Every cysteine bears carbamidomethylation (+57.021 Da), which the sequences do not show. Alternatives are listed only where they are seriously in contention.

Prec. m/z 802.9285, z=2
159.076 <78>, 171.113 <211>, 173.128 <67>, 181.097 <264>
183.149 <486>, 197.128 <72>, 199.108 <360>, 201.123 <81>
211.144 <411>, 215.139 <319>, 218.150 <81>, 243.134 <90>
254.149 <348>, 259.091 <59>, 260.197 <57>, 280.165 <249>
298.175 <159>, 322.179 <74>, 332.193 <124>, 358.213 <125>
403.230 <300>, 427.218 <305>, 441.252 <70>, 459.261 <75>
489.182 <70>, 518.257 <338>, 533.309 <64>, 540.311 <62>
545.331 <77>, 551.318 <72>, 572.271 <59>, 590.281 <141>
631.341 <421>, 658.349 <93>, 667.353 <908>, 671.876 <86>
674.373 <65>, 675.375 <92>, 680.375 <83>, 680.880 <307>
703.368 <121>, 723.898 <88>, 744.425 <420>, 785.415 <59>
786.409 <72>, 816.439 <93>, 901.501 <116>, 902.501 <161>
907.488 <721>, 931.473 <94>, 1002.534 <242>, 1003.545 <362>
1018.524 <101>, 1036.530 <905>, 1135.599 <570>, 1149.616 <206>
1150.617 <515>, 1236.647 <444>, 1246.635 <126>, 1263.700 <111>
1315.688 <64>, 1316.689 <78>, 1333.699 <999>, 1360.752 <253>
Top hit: ASLPTVEYLLDANAK - confident
Mods: none; Intensity explained: 69%; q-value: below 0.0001; Protein match: Phosphoglycerate kinase (pgk, O66519); Protein's organism: Aquifex aeolicus; Residues the ladder does not order: A1-S2, A14-K15
Fragment assignments:
218.150,y2
332.193,y3
403.230,y4
518.257,y5
631.341,y6
744.425,y7
907.488,y8
1036.530,y9
1135.599,y10
1236.647,y11
1333.699,y12
667.353,y12++
723.898,y13++
159.076,b2
201.123,y2-NH3
1018.524,y9-H2O
1315.688,y12-H2O
658.349,y12-H2O++
254.149,b3-H2O
551.318,b6-H2O
171.113,int(PT-CO)
181.097,int(PT-H2O)
183.149,int(LP-CO)
199.108,int(PT)
211.144,int(LP)
280.165,int(SLP-H2O)
298.175,int(SLP)
427.218,int(PTVE)
590.281,int(PTVEY)
703.368,int(PTVEYL)
1316.689,y12-H2O isotope

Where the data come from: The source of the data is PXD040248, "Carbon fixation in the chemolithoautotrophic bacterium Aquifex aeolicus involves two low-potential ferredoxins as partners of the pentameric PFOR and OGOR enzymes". Organism(s): Aquifex aeolicus. Sample conditions: strain: VF5; material: cells; medium: SME mineral medium with thiosulfate under H2/CO2; time: late exponential phase; extract: total protein extract (5% SDS), S-Trap digestion. Enzymatic digestion was performed using trypsin. Data were collected with HCD fragmentation on Q Exactive.